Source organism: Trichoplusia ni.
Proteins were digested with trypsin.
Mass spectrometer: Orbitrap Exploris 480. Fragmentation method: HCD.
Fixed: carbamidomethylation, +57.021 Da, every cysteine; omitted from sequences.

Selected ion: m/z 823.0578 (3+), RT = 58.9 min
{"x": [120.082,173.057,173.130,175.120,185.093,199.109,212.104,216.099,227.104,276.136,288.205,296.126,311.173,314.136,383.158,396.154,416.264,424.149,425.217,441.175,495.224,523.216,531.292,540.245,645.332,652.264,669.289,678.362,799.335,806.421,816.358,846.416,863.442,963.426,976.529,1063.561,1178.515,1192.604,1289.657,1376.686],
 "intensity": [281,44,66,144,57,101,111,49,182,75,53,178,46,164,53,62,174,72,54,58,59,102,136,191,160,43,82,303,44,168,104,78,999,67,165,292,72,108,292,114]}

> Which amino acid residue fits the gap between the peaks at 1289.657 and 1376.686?
The separation is 87.029, consistent with serine (S) at residue mass 87.032.

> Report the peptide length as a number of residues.
A total of 22 residues.

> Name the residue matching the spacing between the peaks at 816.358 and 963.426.
Peak-to-peak difference 147.068; matches phenylalanine (F), residue mass 147.068.

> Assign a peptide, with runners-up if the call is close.
DGGPNVEFFQSPESLGQFDQIR
Estimated confidence: secure, 99%
Runners-up: -

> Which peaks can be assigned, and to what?
175.120 is y1, 288.205 is y2, 416.264 is y3, 531.292 is y4, 678.362 is y5, 806.421 is y6, 863.442 is y7, 976.529 is y8, 1063.561 is y9, 1192.604 is y10, 1289.657 is y11, 645.332 is y11++, 1376.686 is y12, 173.057 is b2, 441.175 is b5, 540.245 is b6, 669.289 is b7, 816.358 is b8, 963.426 is b9, 1178.515 is b11, 846.416 is y7-NH3, 424.149 is b5-NH3, 523.216 is b6-NH3, 652.264 is b7-NH3, 799.335 is b8-NH3, 185.093 is int. SP, 199.109 is int. PE-CO, 212.104 is int. PN, 216.099 is int. QS, 227.104 is int. PE, 276.136 is int. FQ, 296.126 is int. SPE-H2O, 311.173 is int. PNV, 314.136 is int. SPE, 120.082 is imm(F)

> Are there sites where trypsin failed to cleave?
Count: 0.

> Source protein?
SWI/SNF complex subunit SMARCC2 (LOC113499562, A0A7E5W5W6), residues 9 to 30.